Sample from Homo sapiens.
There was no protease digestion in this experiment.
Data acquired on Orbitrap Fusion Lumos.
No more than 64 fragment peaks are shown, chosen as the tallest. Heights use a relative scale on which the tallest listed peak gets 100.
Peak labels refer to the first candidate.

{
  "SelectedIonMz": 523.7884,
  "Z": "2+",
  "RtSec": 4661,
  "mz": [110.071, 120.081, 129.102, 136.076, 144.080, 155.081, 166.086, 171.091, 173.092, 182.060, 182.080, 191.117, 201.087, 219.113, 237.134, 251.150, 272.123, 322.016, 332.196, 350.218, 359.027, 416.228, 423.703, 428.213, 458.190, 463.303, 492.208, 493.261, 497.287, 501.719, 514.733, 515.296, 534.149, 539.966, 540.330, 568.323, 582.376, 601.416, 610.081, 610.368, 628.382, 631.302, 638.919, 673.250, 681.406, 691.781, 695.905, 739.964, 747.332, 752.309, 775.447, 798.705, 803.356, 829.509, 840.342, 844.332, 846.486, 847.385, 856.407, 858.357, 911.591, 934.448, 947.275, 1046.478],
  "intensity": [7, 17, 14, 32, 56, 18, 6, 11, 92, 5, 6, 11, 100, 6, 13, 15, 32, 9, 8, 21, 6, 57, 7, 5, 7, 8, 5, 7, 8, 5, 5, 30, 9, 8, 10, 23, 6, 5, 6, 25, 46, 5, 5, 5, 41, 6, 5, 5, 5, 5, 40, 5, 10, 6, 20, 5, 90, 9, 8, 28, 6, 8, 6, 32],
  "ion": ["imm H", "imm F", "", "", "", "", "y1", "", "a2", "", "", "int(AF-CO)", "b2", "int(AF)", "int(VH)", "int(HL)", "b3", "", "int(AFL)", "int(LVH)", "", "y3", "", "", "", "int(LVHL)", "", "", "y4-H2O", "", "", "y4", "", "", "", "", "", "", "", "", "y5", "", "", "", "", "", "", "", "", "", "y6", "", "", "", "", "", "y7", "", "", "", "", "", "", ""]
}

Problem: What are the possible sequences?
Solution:
  AEAFLVHLF: confident, 99%

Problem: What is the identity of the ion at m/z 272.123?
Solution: Identity of m/z 272.123: b3 - the first 3 residues (AEA), charge 1+.

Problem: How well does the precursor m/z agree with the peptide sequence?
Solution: Calculated m/z: 523.7871; error: +2.5 ppm.